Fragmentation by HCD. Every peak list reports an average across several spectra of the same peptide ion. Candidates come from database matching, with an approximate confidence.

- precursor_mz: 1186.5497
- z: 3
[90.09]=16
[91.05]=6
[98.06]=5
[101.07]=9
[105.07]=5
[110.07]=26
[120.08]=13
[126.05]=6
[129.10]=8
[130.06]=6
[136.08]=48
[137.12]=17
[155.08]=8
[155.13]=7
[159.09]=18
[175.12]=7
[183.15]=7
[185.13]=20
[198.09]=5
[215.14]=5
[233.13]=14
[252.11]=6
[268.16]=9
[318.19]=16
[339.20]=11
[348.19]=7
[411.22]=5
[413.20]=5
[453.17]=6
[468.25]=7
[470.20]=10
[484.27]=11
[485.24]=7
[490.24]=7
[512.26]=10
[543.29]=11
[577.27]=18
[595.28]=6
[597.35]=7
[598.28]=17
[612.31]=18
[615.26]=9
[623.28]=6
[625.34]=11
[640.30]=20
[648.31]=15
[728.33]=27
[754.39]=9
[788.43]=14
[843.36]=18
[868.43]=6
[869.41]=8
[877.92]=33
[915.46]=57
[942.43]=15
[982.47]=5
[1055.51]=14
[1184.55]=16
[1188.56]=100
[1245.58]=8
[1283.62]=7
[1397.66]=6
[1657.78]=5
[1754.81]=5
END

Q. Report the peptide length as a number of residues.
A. It has 30 residues.

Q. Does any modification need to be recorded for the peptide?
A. Yes, namely a heavy SILAC label on R30.

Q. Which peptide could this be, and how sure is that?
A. LFNHLENNQSQSNGGYPPYNVELVDENHYR(+10.01) (confident)

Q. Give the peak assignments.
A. {"185.13": "y1", "348.19": "y2", "485.24": "y3", "728.33": "y5", "843.36": "y6", "942.43": "y7", "1055.51": "y8", "1184.55": "y9", "1283.62": "y10", "1397.66": "y11", "1657.78": "y13", "877.92": "y14^2", "512.26": "b4", "625.34": "b5", "754.39": "b6", "868.43": "b7", "982.47": "b8", "869.41": "y14-NH3^2", "484.27": "a4", "597.35": "a5", "101.07": "immonium Q", "110.07": "immonium H", "120.08": "immonium F", "136.08": "immonium Y"}

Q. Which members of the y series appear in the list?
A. y1, y2, y3, y5, y6, y7, y8, y9, y10, y11, y13 and y14.

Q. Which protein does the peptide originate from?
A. Small heat shock protein IbpA (ibpA, P0C054), residues 19 to 48.

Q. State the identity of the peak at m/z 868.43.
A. m/z 868.43 is due to b7, that is, the first 7 residues (LFNHLEN), charge 1+.